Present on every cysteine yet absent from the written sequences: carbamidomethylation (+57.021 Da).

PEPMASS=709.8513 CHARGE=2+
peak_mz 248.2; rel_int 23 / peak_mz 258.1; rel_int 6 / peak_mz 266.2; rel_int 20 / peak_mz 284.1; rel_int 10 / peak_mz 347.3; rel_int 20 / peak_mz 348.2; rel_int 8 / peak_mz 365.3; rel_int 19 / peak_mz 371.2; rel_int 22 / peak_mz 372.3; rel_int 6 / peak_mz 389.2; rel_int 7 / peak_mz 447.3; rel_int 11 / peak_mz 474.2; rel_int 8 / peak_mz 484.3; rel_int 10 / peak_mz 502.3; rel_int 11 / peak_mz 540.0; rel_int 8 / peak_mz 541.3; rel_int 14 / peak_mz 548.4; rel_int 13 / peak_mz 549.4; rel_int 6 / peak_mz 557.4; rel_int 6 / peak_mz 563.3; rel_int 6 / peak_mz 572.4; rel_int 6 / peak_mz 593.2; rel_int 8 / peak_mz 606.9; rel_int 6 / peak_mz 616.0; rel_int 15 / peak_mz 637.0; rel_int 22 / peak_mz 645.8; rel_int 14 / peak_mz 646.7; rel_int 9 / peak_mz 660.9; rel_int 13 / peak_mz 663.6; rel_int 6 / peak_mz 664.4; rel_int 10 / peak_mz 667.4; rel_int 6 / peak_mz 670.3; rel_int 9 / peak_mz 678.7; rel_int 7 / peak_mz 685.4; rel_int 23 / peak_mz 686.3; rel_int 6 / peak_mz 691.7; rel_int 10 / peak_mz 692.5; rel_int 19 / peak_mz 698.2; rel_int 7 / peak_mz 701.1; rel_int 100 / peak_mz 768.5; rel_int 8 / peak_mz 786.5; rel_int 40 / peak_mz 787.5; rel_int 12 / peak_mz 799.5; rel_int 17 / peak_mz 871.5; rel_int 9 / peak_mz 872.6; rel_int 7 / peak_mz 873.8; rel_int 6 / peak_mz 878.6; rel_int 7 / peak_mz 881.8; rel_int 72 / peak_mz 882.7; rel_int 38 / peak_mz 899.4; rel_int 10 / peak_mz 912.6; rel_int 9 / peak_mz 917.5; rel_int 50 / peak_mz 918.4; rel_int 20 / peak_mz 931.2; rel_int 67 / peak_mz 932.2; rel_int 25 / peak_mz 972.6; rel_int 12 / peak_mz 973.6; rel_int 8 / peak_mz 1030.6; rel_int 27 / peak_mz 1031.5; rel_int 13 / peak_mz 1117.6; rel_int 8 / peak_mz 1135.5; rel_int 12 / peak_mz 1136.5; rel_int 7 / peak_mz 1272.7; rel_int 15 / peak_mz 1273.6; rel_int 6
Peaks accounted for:
a3: 248.2
b3-H2O: 258.1
y2-H2O: 266.2
y2: 284.1
b4-H2O: 371.2
b4: 389.2
y3: 447.3
b5-H2O: 484.3
b5: 502.3
y4: 548.4
y4 M+1: 549.4
y9-H2O^2: 563.3
y9^2: 572.4
y10-H2O^2: 606.9
y10^2: 616.0
b11^2: 637.0
y5-H2O: 667.4
y5: 685.4
y5 M+1: 686.3
p-H2O^2: 701.1
y6-H2O: 768.5
y6: 786.5
y6 M+1: 787.5
b8: 871.5
y7: 917.5
y7 M+1: 918.4
b9: 972.6
b9 M+1: 973.6
y8: 1030.6
y8 M+1: 1031.5
b10-H2O: 1117.6
b10: 1135.5
b10 M+1: 1136.5
b11: 1272.7
b11 M+1: 1273.6
Possible sequences: {"GMSLLMTHTYHK": "confident"}
Modifications: none | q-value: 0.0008 | Precursor neutral mass: 1417.688 Da | Peptide ends: one end was not made by the enzyme | Order taken from the database: G1-M2

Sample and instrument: The specimen is from Cutibacterium granulosum DSM 20700. Protease: trypsin. Measured on Orbitrap Fusion Lumos (CID). Fragment tolerance: 0.5 m/z.